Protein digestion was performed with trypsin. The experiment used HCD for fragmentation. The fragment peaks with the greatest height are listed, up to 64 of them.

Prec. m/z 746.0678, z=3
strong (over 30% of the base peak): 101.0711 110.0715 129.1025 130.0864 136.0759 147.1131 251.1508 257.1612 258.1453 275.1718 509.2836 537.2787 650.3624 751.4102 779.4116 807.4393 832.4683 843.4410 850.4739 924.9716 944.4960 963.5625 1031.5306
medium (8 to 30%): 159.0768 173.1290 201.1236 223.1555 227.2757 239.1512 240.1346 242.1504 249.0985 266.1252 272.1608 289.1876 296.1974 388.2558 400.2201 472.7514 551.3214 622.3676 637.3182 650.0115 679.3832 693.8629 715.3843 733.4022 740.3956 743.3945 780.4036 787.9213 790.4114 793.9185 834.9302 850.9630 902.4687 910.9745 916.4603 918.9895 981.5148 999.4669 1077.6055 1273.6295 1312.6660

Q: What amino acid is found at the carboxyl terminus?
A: K (lysine).

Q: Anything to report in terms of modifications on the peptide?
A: None to report.

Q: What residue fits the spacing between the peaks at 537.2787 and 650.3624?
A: The spacing comes out at 113.0837. That corresponds to leucine or isoleucine (L/I), residue mass 113.0841.

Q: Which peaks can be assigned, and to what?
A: 101.07 = immonium Q, 110.07 = immonium H, 129.10 = y1-H2O, 130.09 = y1-NH3, 136.08 = immonium Y, 147.11 = y1, 159.08 = b2, 173.13 = int TV-CO, 201.12 = int TV, 223.16 = int HL-CO, 242.15 = int LQ, 251.15 = int HL, 257.16 = y2-H2O, 258.15 = y2-NH3, 266.13 = int QH, 272.16 = b3, 275.17 = y2, 388.26 = y3, 400.22 = b4, 472.75 = y7++, 509.28 = a5, 537.28 = b5, 551.32 = y4, 622.37 = a6, 637.32 = y10++, 650.36 = b6, 679.38 = y5, 693.86 = y11++, 715.38 = b13++, 733.40 = b7-H2O, 740.40 = parent-NH3+++, 743.39 = y12++, 751.41 = b7, 779.41 = b14++, 790.41 = y6-NH3, 793.92 = y13++, 807.44 = y6, 832.47 = b8-H2O, 834.93 = b15-NH3++, 843.44 = b15++, 850.47 = b8, 916.46 = b16-NH3++, 918.99 = y15++, 924.97 = b16++, 944.50 = y7, 963.56 = b9, 981.51 = b17++, 1031.53 = y8, 1077.61 = b10, 1273.63 = y10

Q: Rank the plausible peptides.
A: TGLQHLTVINQSHQQYLQK
Reliability: 99%

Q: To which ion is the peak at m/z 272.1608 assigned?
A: The ion observed at m/z 272.1608 is b3. It represents the first 3 residues (TGL), charge 1+.